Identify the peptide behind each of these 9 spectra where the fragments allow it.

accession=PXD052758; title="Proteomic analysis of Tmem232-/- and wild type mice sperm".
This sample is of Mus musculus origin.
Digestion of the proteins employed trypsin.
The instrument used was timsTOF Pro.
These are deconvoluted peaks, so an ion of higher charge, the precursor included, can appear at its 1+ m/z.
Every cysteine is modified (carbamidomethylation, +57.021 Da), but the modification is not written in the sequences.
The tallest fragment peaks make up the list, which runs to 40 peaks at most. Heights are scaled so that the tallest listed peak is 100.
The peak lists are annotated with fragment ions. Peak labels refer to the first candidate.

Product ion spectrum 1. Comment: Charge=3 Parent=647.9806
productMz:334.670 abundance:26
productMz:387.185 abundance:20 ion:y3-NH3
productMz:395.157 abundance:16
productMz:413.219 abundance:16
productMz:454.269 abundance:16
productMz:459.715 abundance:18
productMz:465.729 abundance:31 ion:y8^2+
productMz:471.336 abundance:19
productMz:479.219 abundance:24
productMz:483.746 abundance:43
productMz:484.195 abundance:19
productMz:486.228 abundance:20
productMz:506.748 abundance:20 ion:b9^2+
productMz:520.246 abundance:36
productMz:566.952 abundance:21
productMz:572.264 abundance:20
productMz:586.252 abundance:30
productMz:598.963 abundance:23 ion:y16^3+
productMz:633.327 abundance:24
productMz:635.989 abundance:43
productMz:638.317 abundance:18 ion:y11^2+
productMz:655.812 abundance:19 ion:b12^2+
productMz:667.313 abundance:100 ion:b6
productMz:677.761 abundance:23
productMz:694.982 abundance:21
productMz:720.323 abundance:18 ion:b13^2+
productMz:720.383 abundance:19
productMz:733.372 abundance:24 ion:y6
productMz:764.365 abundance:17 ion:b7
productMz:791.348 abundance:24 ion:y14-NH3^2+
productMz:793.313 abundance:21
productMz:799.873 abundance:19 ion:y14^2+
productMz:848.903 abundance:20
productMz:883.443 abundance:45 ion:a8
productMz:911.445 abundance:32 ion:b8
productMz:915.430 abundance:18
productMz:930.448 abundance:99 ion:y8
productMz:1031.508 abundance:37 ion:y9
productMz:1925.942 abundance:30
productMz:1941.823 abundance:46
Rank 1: FPVHDAPFTNT[Dehydrated]TEVQEK
Probability: 0.85
Also possible: something unlisted (0.15)

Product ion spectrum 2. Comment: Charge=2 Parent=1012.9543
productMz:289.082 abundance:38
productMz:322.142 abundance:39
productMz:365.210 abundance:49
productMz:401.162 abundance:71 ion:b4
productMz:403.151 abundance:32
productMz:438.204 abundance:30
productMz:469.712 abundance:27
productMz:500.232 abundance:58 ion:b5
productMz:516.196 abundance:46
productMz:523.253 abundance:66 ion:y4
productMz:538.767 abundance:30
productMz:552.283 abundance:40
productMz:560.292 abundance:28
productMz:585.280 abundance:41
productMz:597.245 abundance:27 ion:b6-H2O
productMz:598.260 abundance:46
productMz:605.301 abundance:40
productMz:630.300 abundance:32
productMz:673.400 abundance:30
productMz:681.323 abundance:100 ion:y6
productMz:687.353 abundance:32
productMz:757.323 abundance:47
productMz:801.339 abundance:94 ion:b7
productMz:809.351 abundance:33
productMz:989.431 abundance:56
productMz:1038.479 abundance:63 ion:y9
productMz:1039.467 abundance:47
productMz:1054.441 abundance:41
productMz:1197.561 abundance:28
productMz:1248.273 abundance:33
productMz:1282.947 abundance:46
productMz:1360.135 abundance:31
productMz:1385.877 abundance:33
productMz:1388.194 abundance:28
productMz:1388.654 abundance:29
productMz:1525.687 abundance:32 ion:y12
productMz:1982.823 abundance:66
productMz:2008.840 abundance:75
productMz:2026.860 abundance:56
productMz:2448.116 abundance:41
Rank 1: DGDLVDWWTQQSAN[Deamidated]NFK
Probability: 0.25
Also possible: DGDLVDWWTQQSANN[Deamidated]FK (0.25); something unlisted (0.50)
The peaks do not settle the modification site.

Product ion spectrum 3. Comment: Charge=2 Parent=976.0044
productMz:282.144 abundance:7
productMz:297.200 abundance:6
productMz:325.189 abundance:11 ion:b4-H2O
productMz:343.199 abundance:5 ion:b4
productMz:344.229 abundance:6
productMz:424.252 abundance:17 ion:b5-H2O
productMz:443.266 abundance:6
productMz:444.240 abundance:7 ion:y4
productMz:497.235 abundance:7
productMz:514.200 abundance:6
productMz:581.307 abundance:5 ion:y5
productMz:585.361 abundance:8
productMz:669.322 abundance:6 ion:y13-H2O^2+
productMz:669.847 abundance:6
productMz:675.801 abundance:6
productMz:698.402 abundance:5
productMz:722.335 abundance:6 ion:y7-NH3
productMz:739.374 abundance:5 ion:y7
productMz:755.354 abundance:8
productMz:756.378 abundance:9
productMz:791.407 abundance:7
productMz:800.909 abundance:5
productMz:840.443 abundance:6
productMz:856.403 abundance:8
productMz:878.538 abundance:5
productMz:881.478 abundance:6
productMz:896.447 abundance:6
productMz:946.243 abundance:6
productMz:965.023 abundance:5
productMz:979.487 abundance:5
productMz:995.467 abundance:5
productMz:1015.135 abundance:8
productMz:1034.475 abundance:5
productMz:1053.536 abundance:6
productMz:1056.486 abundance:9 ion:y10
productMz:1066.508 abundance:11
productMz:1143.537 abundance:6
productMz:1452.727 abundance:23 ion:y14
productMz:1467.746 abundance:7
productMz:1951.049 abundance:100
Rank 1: AVATVGPISVAMDASHPSLQ
Probability: 0.90

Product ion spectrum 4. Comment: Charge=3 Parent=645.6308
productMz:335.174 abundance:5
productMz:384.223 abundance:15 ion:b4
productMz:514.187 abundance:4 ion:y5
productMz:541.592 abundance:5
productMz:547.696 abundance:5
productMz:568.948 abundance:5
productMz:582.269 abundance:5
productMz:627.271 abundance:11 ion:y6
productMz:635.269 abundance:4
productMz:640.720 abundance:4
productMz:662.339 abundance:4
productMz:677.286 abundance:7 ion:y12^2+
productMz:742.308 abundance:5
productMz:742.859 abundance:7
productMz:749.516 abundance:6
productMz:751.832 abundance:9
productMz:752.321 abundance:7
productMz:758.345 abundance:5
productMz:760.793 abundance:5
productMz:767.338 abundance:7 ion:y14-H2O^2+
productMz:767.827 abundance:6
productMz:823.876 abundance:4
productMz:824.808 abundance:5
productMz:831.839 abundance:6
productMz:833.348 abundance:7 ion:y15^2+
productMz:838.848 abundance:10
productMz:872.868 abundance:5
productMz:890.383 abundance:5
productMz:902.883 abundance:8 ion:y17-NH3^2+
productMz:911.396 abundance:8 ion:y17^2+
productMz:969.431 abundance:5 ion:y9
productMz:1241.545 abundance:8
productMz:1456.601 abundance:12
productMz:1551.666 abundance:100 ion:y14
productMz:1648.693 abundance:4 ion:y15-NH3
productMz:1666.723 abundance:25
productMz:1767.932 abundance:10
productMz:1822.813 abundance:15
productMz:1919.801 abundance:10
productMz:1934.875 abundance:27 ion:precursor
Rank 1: LGVNPTSCHGWVLGEHGD
Probability: 0.90

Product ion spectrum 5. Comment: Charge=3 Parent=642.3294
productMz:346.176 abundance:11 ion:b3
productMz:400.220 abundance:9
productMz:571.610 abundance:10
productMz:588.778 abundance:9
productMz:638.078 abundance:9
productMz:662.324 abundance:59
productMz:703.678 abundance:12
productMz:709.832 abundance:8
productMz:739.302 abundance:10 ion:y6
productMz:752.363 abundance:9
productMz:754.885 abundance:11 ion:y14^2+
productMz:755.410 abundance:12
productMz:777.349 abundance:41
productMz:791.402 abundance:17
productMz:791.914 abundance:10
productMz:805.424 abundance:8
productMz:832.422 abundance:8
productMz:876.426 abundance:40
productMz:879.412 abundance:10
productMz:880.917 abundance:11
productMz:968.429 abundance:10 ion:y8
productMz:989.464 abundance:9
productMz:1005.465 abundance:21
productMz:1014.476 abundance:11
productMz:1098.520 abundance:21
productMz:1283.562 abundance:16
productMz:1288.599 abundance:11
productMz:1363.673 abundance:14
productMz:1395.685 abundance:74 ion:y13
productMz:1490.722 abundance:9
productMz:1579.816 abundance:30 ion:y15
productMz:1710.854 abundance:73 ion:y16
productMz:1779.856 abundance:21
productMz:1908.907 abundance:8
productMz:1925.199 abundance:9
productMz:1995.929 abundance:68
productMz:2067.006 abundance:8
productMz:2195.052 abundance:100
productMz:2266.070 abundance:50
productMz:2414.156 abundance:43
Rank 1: TLMALGSLAVTKN[Deamidated]DGNYR
Probability: 0.25
Also possible: TLMALGSLAVTKNDGN[Deamidated]YR (0.15); something unlisted (0.60)
The peaks do not settle the modification site.

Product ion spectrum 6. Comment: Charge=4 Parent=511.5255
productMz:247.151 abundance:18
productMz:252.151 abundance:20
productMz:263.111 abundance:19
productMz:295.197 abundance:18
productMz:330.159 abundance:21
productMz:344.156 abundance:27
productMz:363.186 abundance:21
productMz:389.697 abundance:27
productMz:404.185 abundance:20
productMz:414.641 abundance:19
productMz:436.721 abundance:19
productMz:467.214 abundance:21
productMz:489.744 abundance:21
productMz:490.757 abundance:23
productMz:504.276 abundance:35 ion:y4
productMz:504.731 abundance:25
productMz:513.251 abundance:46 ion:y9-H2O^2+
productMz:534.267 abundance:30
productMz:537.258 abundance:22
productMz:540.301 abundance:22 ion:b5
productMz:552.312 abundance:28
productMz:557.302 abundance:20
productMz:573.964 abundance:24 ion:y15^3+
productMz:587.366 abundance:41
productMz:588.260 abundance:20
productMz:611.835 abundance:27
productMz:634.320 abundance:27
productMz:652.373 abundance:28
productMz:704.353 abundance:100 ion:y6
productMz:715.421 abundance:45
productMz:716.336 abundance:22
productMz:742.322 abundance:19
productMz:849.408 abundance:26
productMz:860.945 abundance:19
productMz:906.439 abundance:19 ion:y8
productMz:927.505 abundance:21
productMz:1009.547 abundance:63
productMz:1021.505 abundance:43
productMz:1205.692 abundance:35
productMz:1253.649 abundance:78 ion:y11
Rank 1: PILTDIHPLHTTAESLER
Probability: 0.70
Also possible: something unlisted (0.30)

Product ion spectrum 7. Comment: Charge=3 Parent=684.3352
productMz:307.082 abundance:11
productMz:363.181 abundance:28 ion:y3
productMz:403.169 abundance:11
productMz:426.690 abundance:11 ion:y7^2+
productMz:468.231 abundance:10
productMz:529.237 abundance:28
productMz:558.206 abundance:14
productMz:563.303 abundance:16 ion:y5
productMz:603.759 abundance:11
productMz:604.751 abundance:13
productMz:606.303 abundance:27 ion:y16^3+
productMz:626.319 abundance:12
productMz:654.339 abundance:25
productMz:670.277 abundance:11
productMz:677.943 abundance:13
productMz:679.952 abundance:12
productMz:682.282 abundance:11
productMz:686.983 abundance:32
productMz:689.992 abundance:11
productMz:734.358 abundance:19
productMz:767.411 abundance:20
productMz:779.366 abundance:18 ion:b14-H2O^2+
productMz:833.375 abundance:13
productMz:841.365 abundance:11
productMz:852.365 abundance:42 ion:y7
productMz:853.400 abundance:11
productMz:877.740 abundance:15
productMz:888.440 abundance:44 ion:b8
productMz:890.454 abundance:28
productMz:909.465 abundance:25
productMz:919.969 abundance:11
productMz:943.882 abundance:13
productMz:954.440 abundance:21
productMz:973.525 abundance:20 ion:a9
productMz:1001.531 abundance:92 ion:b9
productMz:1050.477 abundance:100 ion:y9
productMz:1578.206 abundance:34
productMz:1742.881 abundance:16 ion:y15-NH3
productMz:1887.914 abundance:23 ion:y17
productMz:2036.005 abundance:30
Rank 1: YAGLKPEELPTCESLKDT
Probability: 0.90

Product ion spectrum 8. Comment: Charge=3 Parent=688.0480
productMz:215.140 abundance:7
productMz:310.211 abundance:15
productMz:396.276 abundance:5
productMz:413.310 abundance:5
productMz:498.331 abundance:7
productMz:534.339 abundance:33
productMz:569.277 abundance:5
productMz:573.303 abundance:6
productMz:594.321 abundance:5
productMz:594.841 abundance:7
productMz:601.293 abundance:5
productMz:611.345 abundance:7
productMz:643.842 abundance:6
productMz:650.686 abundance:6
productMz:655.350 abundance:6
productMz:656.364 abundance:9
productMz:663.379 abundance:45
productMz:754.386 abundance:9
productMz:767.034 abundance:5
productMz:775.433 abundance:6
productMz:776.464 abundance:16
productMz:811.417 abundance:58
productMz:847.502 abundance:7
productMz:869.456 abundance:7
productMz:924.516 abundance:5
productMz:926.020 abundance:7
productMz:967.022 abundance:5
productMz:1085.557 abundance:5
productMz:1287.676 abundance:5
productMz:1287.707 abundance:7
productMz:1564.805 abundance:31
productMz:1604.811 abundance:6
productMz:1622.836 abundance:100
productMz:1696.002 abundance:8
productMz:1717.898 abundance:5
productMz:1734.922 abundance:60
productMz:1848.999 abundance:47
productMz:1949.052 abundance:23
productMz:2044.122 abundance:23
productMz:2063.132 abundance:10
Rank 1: no reliable match

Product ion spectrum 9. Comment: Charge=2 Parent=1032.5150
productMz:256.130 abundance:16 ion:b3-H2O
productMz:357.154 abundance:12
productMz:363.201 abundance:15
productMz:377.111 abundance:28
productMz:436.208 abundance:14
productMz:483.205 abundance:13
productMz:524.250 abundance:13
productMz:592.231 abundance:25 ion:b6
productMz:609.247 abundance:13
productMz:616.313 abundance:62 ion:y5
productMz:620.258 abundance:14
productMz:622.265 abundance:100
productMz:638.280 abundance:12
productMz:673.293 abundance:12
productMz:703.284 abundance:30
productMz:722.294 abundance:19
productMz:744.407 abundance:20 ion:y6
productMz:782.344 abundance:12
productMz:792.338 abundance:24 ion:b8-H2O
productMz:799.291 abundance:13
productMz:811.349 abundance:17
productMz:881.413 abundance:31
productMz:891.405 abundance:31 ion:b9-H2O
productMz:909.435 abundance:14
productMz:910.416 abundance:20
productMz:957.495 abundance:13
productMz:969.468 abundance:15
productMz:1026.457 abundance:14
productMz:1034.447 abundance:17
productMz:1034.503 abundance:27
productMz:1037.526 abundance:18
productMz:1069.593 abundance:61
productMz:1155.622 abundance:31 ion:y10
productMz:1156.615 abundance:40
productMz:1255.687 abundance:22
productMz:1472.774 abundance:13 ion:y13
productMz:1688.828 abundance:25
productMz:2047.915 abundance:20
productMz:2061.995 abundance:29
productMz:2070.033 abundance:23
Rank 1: ATTACSFAVSPNLKPMQQI
Probability: 0.60
Also possible: something unlisted (0.40)